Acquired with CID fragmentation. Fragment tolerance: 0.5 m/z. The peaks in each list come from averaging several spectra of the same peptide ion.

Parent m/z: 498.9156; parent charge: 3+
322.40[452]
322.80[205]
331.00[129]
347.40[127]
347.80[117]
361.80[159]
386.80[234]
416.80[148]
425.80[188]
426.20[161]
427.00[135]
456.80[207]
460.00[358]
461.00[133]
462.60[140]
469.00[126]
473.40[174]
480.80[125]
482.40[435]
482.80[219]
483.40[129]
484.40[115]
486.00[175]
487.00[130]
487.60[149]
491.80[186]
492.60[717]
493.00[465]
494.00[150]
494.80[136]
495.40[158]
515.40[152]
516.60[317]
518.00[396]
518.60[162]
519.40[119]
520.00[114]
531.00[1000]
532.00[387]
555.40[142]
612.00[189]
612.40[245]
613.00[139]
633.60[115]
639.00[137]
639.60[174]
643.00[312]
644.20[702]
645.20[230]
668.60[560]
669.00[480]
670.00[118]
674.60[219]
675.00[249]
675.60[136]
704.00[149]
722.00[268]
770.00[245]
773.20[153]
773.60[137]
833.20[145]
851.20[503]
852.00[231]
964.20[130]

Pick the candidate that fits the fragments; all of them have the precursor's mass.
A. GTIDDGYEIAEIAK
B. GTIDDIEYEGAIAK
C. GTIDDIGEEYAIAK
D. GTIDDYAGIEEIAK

Option A: GTIDDGYEIAEIAK.

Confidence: 0.99
Ion assignments: 331.00 is y3; 386.80 is b4 or y7²⁺; 426.20 is b8²⁺; 460.00 is y4; 461.00 is y4 M+1; 482.40 is b9²⁺; 492.60 is parent-H2O³⁺; 518.00 is b10²⁺; 531.00 is y5; 532.00 is y5 M+1; 612.00 is y11²⁺; 639.00 is b12²⁺; 644.20 is y6; 645.20 is y6 M+1; 668.60 is y12²⁺; 674.60 is b13²⁺; 722.00 is b7; 773.20 is y7; 851.20 is b8; 964.20 is b9